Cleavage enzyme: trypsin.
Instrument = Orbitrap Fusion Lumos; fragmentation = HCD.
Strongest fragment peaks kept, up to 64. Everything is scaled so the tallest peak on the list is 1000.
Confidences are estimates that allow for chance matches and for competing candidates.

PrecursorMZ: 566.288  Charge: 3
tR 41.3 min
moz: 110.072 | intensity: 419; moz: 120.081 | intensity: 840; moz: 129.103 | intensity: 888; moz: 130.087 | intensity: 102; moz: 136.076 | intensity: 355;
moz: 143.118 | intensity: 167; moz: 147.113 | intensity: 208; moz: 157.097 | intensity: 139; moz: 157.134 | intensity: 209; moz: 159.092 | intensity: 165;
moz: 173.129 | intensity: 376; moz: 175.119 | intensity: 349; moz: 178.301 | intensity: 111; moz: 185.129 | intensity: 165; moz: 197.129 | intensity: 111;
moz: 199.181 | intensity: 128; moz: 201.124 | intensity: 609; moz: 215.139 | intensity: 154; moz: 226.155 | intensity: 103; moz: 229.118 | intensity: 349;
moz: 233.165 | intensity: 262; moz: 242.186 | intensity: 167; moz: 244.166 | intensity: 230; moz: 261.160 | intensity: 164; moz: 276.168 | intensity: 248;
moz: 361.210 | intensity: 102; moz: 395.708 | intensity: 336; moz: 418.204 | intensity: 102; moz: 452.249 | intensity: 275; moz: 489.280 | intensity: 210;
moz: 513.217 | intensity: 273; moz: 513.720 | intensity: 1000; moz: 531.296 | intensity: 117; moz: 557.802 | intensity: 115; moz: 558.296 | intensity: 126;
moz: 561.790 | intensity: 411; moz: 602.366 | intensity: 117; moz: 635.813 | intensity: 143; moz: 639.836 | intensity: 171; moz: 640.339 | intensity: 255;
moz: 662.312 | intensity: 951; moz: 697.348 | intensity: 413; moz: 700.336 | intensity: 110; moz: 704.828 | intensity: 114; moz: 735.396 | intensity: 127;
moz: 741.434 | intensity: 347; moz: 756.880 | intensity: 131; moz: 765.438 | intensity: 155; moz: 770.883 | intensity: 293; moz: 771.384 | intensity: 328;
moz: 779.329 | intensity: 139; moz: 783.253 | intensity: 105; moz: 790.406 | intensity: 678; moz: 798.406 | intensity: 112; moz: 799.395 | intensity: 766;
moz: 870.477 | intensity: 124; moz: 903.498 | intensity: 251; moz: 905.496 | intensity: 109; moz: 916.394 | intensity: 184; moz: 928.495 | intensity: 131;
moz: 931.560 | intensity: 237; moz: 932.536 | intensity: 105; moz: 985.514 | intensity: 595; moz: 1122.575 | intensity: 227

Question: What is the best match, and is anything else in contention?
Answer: VGFN(+0.98)GVHGYYIQVSR
Estimated confidence: 0.98

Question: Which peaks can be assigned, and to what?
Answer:
110.072 → imm. H
120.081 → imm. F
129.103 → a2
136.076 → imm. Y
157.097 → b2
175.119 → y1
489.280 → y4
561.790 → y9²⁺
602.366 → y5
639.836 → y11²⁺
640.339 → y11²⁺+i
697.348 → y12²⁺
770.883 → y13²⁺
771.384 → y13²⁺+i
799.395 → y14²⁺
928.495 → y7
985.514 → y8
1122.575 → y9